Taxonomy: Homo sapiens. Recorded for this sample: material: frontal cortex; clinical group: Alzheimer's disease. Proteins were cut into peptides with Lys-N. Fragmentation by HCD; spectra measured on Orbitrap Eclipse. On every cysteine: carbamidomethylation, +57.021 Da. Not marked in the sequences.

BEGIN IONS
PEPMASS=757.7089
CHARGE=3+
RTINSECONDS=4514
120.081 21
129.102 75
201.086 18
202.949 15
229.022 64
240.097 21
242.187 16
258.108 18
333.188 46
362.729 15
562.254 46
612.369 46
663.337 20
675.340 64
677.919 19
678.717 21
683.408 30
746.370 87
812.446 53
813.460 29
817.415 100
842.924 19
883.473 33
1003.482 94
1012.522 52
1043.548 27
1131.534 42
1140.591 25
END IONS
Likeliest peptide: KLEAAVAEAEQQGEAALNDARS
Match confidence: 0.99
Calculated monoisotopic mass: 2270.1139 Da
Bonds covered: 14 of 21
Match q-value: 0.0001
Measured neutral mass: 2270.105 Da
Order not shown by the fragments: K1-L2, E3-V6, N18-D19, A20-S22
Annotation:
201.086: int EA
240.097: int EQ-H2O
242.187: b2
258.108: int EQ
333.188: y3
562.254: y5
612.369: b6
663.337: b13^2
675.340: y6
683.408: b7
746.370: y7
812.446: b8
817.415: y8
883.473: b9
1003.482: y10
1012.522: b10
1131.534: y11
1140.591: b11